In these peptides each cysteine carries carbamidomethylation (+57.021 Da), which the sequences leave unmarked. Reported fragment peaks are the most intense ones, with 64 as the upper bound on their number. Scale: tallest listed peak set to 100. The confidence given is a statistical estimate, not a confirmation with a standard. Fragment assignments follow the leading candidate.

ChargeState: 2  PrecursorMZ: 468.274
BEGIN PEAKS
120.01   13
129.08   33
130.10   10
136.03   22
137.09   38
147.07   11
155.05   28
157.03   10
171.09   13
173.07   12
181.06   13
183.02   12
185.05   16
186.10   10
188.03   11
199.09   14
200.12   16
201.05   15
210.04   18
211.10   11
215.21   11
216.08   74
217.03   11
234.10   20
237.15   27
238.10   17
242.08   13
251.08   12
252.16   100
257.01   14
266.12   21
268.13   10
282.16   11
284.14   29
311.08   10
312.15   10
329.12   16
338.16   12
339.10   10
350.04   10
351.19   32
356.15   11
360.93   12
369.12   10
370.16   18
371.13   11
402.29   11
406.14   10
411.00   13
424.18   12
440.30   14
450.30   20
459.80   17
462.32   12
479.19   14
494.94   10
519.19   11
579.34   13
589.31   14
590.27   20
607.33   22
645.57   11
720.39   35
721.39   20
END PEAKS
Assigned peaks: 155.05 -> y1 | 252.16 -> y2 | 351.19 -> y3 | 479.19 -> y4 | 607.33 -> y5 | 720.39 -> y6 | 216.08 -> b2 | 329.12 -> b3 | 137.09 -> y1-H2O | 234.10 -> y2-H2O | 590.27 -> y5-NH3 | 199.09 -> b2-NH3 | 311.08 -> b3-H2O | 188.03 -> a2 | 721.39 -> y6 iso1
Candidates, best first:
1. TNIQQVPK[+8.0142] | confident, 99%
Chemical formula: C34[13C]6H70N10[15N]2O13
Explained intensity: 40%
Bonds covered: 6 of 7
Protein: Polyamine transporter 4 (TPO4, Q12256)
Neutral mass: 934.533 Da
Residues whose order the peaks leave open: T1-N2

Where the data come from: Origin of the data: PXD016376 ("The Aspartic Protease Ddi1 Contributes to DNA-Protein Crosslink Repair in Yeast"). The sample derives from Saccharomyces cerevisiae. The sample: material: chromatin fraction. The digest was prepared with trypsin. Fragment spectra were generated by HCD and measured on Orbitrap Fusion. Fragment tolerance: 0.5 m/z.